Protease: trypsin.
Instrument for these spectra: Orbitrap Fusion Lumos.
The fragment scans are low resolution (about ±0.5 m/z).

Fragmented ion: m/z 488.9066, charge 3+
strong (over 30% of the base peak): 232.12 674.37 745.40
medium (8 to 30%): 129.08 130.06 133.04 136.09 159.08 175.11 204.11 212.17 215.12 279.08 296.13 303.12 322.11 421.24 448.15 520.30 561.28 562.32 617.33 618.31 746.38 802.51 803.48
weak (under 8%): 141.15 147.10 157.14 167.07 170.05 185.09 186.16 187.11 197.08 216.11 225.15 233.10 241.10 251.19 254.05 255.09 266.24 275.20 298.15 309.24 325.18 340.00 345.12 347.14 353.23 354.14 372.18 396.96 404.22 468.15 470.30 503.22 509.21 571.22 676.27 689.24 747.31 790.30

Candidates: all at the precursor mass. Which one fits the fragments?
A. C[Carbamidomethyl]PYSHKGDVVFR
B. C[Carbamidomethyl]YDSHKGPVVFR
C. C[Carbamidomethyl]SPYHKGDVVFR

It is B, C[Carbamidomethyl]YDSHKGPVVFR.

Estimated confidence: firm
Fragment ions:
a_1 133.04
immonium Y 136.09
y_1-H2O 157.14
y_1 175.11
a_2 296.13
y_2 322.11
y_3-NH3 404.22
y_3 421.24
y_8^2 470.30
y_4 520.30
y_5 617.33
y_6 674.37
y_7 802.51
y_7+i 803.48